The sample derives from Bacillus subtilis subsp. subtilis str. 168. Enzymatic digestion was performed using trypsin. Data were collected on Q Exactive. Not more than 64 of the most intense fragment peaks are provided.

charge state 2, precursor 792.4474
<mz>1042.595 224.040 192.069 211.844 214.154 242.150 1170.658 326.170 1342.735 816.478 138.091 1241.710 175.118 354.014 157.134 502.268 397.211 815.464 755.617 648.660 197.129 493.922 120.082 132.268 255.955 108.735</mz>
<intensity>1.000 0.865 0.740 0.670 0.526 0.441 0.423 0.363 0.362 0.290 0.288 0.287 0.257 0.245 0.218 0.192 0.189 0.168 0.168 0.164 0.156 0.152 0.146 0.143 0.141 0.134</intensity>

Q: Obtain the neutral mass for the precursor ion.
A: Subtract 1.00728 from the m/z and multiply the result by 2: 1582.880 Da.

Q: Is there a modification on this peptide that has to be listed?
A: Negative.

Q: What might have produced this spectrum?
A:
1. QLTAQGAVSILQAQR, 99%

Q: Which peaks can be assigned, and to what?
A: 175.118 = y1+; 502.268 = y4+; 815.464 = y7+; 1042.595 = y10+; 1170.658 = y11+; 1241.710 = y12+; 1342.735 = y13+; 242.150 = b2+; 326.170 = b3-NH3+; 397.211 = b4-NH3+; 214.154 = a2+

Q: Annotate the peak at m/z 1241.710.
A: The annotation at m/z 1241.710 is y12+, which stands for the last 12 residues (AQGAVSILQAQR), charge 1+.

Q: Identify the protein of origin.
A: DNA polymerase III subunit alpha (dnaE, O34623), residues 934 to 948.